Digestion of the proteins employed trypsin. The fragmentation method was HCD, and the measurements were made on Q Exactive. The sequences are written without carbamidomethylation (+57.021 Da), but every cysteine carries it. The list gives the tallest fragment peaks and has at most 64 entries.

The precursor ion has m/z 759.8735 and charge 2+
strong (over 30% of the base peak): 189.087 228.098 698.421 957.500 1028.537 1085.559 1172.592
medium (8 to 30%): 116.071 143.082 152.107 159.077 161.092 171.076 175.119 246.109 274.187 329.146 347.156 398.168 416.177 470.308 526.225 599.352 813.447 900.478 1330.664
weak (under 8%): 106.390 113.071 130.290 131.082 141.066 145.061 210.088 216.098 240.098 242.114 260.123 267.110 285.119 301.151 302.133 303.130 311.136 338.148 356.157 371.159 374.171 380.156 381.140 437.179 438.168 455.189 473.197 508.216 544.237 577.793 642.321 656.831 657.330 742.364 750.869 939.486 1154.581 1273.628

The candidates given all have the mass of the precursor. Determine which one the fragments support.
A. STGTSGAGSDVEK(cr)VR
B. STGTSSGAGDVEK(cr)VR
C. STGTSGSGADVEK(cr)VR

A, i.e. STGTSGAGSDVEK(cr)VR. Totals of matched b and y ions: 16 for A, 13 for B and 14 for C.

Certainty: 90%
Matched peaks: 957.500 = y8, 1085.559 = y10, 1172.592 = y11, 1028.537 = y9, 228.098 = b3-H2O, 698.421 = y5, 189.087 = b2, 175.119 = y1, 599.352 = y4, 900.478 = y7, 813.447 = y6, 171.076 = b2-H2O, 470.308 = y3, 161.092 = a2, 1330.664 = y13, 159.077 = int. TG, 329.146 = b4-H2O, 274.187 = y2, 416.177 = b5-H2O, 246.109 = b3, 347.156 = b4, 302.133 = int. SDV, 216.098 = int. SGA, 544.237 = b7-H2O, 473.197 = b6-H2O, 131.082 = int. TG-CO, 145.061 = int. SG, 1273.628 = y12, 939.486 = y8-H2O, 303.130 = int. GTSG, 242.114 = int. TGT-H2O, 577.793 = y11-H2O(2+), 1154.581 = y11-H2O, 657.330 = y13-H2O(2+)+i, 260.123 = int. TGT, 750.869 = parent-H2O(2+), 656.831 = y13-H2O(2+), 141.066 = int. TG-H2O